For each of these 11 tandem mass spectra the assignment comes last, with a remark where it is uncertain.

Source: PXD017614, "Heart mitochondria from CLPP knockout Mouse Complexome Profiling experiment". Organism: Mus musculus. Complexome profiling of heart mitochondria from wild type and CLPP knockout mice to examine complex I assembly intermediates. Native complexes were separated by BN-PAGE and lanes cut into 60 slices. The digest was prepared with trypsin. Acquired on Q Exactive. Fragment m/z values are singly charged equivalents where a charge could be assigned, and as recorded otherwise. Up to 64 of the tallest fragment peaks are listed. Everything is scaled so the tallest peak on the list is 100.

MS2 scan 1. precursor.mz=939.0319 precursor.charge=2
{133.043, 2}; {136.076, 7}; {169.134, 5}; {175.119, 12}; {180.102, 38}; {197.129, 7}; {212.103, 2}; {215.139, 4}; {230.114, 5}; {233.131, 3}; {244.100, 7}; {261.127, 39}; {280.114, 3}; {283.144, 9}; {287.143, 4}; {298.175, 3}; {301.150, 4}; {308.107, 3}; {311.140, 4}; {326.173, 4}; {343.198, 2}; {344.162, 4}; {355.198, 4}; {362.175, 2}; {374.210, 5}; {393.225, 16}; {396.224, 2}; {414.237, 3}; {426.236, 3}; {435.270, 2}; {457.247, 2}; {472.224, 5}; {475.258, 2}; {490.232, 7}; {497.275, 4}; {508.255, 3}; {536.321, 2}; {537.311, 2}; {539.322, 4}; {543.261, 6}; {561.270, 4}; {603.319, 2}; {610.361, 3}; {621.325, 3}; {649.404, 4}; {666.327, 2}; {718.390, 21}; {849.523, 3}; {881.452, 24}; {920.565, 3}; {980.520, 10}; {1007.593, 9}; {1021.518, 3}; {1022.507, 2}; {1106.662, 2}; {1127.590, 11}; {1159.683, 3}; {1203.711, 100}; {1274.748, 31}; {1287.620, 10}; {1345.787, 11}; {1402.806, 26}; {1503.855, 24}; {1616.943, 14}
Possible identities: {"LM(+15.99)ITGAAPVSATVLTFLR": "99%"}
Mods: oxidation on M2; Matched intensity: 59%; Bond coverage: 14 of 17; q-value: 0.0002; Source protein: Long-chain-fatty-acid--CoA ligase 1 (Acsl1, P41216); Precursor neutral mass: 1876.049 Da
Peaks accounted for: 175.119 y1 +R, 435.270 y3 +FL, 536.321 y4 +T, 649.404 y5 +L, 849.523 y7 +TV, 920.565 y8 +A, 1007.593 y9 +S, 1106.662 y10 +V, 1203.711 y11 +P, 1274.748 y12 +A, 1345.787 y13 +A, 1402.806 y14 +G, 1503.855 y15 +T, 1616.943 y16 +I, 261.127 b2 +LM(+15.99), 374.210 b3 +I, 475.258 b4 +T, 603.319 b6 +GA, 197.129 b2-CH4SO, 457.247 b4-H2O, 539.322 b6-CH4SO, 610.361 b7-CH4SO, 233.131 a2, 212.103 int(TGA-H2O), 215.139 int(IT), 230.114 int(TGA), 301.150 int(TGAA), 343.198 int(ITGA), 344.162 int(M(+15.99)IT-H2O), 355.198 int(APVS), 362.175 int(M(+15.99)IT)

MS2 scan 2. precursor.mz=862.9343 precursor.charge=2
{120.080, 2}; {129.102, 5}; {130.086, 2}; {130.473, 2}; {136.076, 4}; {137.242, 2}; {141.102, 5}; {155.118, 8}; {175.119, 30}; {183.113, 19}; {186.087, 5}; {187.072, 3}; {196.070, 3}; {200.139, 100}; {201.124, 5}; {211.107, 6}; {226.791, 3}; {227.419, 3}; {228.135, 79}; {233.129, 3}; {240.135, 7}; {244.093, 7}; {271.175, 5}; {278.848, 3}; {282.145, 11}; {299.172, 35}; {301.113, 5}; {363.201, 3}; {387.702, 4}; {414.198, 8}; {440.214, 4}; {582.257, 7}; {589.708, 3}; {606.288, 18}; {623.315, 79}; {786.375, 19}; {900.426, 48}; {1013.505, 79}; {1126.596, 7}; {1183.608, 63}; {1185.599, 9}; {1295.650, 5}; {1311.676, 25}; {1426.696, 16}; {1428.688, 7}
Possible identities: {"NLADQGIINYPYSTR": "99%"}
Mods: none; Matched intensity: 87%; Bond coverage: 11 of 14; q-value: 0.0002; Source protein: von Willebrand factor A domain-containing protein 8 (Vwa8, Q8CC88); Precursor neutral mass: 1723.854 Da
Peaks accounted for: 175.119 y1 +R, 363.201 y3 +ST, 623.315 y5 +PY, 786.375 y6 +Y, 900.426 y7 +N, 1013.505 y8 +I, 1126.596 y9 +I, 1183.608 y10 +G, 1311.676 y11 +Q, 1426.696 y12 +D, 228.135 b2 +NL, 299.172 b3 +A, 414.198 b4 +D, 606.288 y5-NH3, 211.107 b2-NH3, 282.145 b3-NH3, 582.257 b6-NH3, 200.139 a2, 271.175 a3, 186.087 int(QG), 187.072 int(AD), 244.093 int(DQ), 301.113 int(DQG), 136.076 imm(Y)

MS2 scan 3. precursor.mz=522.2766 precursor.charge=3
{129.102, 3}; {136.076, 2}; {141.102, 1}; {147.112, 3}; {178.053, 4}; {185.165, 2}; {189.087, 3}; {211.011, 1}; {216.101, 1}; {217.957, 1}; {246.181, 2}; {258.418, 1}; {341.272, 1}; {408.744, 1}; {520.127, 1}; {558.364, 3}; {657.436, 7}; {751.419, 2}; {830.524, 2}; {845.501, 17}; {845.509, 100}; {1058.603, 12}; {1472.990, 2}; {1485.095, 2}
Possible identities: {"TNQLQYMQNVVVK": "90%"}
Mods: none; Matched intensity: 8%; Bond coverage: 4 of 12; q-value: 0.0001; Source protein: Bromodomain-containing protein 3 (Brd3, Q8K2F0); Precursor neutral mass: 1563.808 Da
Peaks accounted for: 147.112 y1 +K, 246.181 y2 +V, 558.364 y5 +NVV, 216.101 b2 +TN, 129.102 y1-H2O, 136.076 imm(Y)

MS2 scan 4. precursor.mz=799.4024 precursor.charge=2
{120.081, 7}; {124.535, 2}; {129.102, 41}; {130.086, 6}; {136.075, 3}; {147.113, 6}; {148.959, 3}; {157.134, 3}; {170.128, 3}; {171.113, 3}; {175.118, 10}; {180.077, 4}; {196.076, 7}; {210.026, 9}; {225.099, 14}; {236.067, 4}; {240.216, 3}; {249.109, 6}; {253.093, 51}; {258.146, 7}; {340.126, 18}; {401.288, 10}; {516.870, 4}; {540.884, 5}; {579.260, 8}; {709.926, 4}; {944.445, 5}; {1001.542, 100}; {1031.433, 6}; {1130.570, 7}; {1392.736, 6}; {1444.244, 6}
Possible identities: {"DHSKEPPYGADILR": "90%"}
Mods: none; Matched intensity: 57%; Bond coverage: 5 of 13; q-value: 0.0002; Source protein: Isoleucine--tRNA ligase, mitochondrial (Iars2, Q8BIJ6); Precursor neutral mass: 1596.790 Da
Peaks accounted for: 175.118 y1 +R, 401.288 y3 +IL, 1001.542 y9, 253.093 b2 +DH, 340.126 b3 +S, 225.099 a2, 258.146 int(KE), 136.075 imm(Y)

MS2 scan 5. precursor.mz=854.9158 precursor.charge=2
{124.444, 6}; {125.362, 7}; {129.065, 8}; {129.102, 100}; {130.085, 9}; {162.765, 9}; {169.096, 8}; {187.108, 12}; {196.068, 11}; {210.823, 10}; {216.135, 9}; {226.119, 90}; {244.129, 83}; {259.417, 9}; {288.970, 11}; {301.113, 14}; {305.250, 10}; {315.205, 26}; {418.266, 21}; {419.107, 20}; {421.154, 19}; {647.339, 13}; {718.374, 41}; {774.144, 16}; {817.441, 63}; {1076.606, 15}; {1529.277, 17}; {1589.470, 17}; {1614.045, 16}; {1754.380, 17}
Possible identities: {"VSGVEC(+57.02)M(+15.99)IVANDATVK": "90%"}
Mods: carbamidomethylation on C6 and oxidation on M7; Matched intensity: 66%; Bond coverage: 6 of 15; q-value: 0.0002; Source protein: Methylcrotonoyl-CoA carboxylase beta chain, mitochondrial (Mccc2, Q3ULD5); Precursor neutral mass: 1707.817 Da
Peaks accounted for: 418.266 y4, 647.339 y6 +ND, 718.374 y7 +A, 817.441 y8 +V, 187.108 b2 +VS, 244.129 b3 +G, 129.102 y1-H2O, 130.085 y1-NH3, 169.096 b2-H2O, 226.119 b3-H2O, 216.135 a3, 301.113 int(AND)

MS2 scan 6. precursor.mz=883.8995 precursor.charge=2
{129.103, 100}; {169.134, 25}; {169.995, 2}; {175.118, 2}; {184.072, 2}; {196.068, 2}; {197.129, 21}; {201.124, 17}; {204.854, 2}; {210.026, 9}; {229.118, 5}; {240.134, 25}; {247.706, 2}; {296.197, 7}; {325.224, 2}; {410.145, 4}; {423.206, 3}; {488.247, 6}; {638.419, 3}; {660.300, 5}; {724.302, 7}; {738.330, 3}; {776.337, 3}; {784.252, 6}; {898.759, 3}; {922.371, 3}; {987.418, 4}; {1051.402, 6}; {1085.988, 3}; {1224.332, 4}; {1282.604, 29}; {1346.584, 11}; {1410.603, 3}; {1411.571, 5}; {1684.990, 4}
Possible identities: {"VEKPVVEM(+15.99)DGDEM(+15.99)TR": "90%"}
Mods: oxidation on M8 and oxidation on M13; Matched intensity: 16%; Bond coverage: 5 of 14; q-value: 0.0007; Source protein: Isocitrate dehydrogenase [NADP], mitochondrial (Idh2, P54071); Precursor neutral mass: 1765.784 Da
Peaks accounted for: 175.118 y1 +R, 423.206 y3 +M(+15.99)T, 724.302 y6 +GDE, 1410.603 y12, 229.118 b2 +VE, 488.247 y4-CH4SO, 660.300 y6-CH4SO, 1051.402 y9-CH4SO, 201.124 a2

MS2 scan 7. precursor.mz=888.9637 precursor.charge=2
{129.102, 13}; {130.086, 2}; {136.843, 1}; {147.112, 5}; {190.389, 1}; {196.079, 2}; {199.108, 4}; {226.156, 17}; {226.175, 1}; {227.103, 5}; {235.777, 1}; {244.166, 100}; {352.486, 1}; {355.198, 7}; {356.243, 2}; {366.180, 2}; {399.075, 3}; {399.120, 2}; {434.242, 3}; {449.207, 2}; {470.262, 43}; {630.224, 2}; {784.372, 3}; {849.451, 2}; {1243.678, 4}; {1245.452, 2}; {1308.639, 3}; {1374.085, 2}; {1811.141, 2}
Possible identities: {"KGM(+15.99)NTLVGYDLVPEPK": "60%"}
Precursor neutral mass: 1775.913 Da
Peaks accounted for: 147.112 y1 +K, 244.166 y2 +P, 470.262 y4 +PE, 129.102 y1-H2O, 130.086 y1-NH3, 226.156 y2-H2O, 355.198 y3-H2O, 199.108 int(PE-CO), 227.103 int(PE)

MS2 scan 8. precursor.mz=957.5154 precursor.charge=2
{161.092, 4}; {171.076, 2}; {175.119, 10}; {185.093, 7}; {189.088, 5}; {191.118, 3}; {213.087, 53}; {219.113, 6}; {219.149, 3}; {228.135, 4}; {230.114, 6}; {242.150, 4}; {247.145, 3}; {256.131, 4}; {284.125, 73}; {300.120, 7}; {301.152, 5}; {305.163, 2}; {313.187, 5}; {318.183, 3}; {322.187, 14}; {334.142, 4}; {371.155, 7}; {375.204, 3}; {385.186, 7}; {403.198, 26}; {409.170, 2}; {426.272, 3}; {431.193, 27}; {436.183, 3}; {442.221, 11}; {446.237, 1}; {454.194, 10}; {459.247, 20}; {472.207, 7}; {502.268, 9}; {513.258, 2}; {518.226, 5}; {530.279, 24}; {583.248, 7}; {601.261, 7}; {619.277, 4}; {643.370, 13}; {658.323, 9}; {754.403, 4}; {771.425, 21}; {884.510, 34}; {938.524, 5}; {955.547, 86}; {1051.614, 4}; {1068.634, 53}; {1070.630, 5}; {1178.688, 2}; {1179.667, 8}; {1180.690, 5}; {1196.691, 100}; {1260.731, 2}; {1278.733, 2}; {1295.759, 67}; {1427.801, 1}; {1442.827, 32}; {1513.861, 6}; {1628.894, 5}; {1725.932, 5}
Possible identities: {"TSPDAFVQIALQLAHFR": "99%"}
Mods: none; Matched intensity: 90%; Bond coverage: 15 of 16; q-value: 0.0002; Source protein: Carnitine O-palmitoyltransferase 1, muscle isoform (Cpt1b, Q924X2); Precursor neutral mass: 1913.016 Da
Peaks accounted for: 175.119 y1 +R, 322.187 y2 +F, 459.247 y3 +H, 530.279 y4 +A, 643.370 y5 +L, 771.425 y6 +Q, 884.510 y7 +L, 955.547 y8 +A, 1068.634 y9 +I, 1196.691 y10 +Q, 1295.759 y11 +V, 1442.827 y12 +F, 1513.861 y13 +A, 1628.894 y14 +D, 1725.932 y15 +P, 189.088 b2 +TS, 472.207 b5 +PDA, 619.277 b6 +F, 305.163 y2-NH3, 442.221 y3-NH3, 513.258 y4-NH3, 754.403 y6-NH3, 938.524 y8-NH3, 1051.614 y9-NH3, 1179.667 y10-NH3, 1278.733 y11-NH3, 171.076 b2-H2O, 454.194 b5-H2O, 601.261 b6-H2O, 161.092 a2, 185.093 int(SP), 191.118 int(AF-CO), 213.087 int(PD), 219.113 int(AF), 219.149 int(FV-CO), 228.135 int(VQ), 242.150 int(QI), 247.145 int(FV), 284.125 int(PDA), 300.120 int(SPD), 313.187 int(QIA), 318.183 int(AFV), 334.142 int(DAF), 371.155 int(SPDA), 375.204 int(FVQ), 426.272 int(QIAL), 431.193 int(PDAF), 446.237 int(AFVQ), 658.323 int(PDAFVQ)

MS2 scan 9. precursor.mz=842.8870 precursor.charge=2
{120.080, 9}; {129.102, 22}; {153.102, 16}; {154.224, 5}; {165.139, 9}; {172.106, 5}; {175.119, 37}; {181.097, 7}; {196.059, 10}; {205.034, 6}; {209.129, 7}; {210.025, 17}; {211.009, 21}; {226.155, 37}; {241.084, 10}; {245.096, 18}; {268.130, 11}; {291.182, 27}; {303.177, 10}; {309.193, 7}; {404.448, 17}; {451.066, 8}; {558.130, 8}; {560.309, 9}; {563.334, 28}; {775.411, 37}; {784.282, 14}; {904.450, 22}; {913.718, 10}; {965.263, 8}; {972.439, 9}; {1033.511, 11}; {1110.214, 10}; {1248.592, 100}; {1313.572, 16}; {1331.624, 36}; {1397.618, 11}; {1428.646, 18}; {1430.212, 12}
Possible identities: {"KPM(+15.99)SQEEM(+15.99)EFIQR": "90%"}
Mods: oxidation on M3 and oxidation on M8; Matched intensity: 44%; Bond coverage: 4 of 12; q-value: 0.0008; Precursor neutral mass: 1683.759 Da
Peaks accounted for: 175.119 y1 +R, 303.177 y2 +Q, 563.334 y4 +FI, 226.155 b2 +KP, 775.411 y6-CH4SO, 904.450 y7-CH4SO, 1248.592 y10-CH4SO, 209.129 b2-NH3, 309.193 b3-CH4SO, 120.080 imm(F)

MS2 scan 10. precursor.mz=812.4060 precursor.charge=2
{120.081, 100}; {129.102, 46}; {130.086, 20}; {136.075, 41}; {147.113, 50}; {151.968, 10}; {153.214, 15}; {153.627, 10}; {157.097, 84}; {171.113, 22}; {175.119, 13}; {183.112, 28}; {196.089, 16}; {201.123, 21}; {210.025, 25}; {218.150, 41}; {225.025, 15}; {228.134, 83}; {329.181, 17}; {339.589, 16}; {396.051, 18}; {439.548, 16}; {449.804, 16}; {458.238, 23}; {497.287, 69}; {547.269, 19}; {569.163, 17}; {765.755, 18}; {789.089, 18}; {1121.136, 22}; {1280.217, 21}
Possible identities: {"VGAFTVVC(+57.02)KDAEEAK": "90%"}
Mods: carbamidomethylation on C8; Matched intensity: 54%; Bond coverage: 5 of 14; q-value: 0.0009; Source protein: Aspartate aminotransferase, mitochondrial (Got2, P05202); Precursor neutral mass: 1622.797 Da
Peaks accounted for: 147.113 y1 +K, 218.150 y2 +A, 547.269 y5 +AEE, 157.097 b2 +VG, 228.134 b3 +A, 130.086 y1-NH3, 201.123 y2-NH3, 329.181 y3-H2O, 458.238 b5-H2O, 129.102 a2, 120.081 imm(F)

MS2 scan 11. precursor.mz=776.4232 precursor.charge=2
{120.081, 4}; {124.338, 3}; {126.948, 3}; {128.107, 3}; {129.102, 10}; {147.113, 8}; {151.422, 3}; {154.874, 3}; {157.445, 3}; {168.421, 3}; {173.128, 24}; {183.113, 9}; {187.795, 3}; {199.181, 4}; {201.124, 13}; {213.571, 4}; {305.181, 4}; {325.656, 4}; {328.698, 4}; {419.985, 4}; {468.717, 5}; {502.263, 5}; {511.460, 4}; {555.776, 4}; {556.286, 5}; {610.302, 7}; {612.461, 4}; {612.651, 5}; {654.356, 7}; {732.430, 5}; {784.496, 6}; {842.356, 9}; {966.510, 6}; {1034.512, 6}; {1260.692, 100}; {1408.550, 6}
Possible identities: {"VTVGSAAQLATFTSAK": "90%"}
Mods: none; Matched intensity: 29%; Bond coverage: 5 of 15; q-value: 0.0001; Source protein: Solute carrier family 25 member 34 (Slc25a34, A2ADF7); Precursor neutral mass: 1550.832 Da
Peaks accounted for: 147.113 y1 +K, 305.181 y3 +SA, 654.356 y6 +TFT, 966.510 y9 +QLA, 201.124 b2 +VT, 129.102 y1-H2O, 183.113 b2-H2O, 173.128 a2, 120.081 imm(F)